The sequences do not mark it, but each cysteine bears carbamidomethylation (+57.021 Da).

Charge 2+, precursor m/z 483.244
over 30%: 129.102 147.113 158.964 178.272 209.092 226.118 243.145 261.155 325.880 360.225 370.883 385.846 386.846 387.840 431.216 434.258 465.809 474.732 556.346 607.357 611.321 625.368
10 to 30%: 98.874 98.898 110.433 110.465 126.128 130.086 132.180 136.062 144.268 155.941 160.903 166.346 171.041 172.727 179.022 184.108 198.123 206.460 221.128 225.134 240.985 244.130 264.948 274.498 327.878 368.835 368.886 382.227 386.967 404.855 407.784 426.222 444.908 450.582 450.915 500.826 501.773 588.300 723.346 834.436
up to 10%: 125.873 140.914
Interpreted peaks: y1 (147.113), y2 (261.155), y3 (360.225), y5 (556.346), y6 (723.346), y7++ (426.222), b2 (243.145), y1-H2O (129.102), y1-NH3 (130.086), y2-NH3 (244.130), y6-H3PO4 (625.368), b2-H2O (225.134), b2-NH3 (226.118), b6-H3PO4 (607.357), parent-H3PO4++ (434.258), parent-NH3++ (474.732)
Putative peptide: NKS(+79.97)PVVNK (high, 99%)
Explained intensity: 38%

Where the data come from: The study's record names Saccharomyces cerevisiae and Homo sapiens. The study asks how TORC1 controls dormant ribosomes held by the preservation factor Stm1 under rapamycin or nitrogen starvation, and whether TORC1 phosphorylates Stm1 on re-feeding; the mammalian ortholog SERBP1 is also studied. Sample details: extract: phosphopeptides (Fe(III)-IMAC enrichment). MS/MS acquired on Orbitrap Fusion Lumos.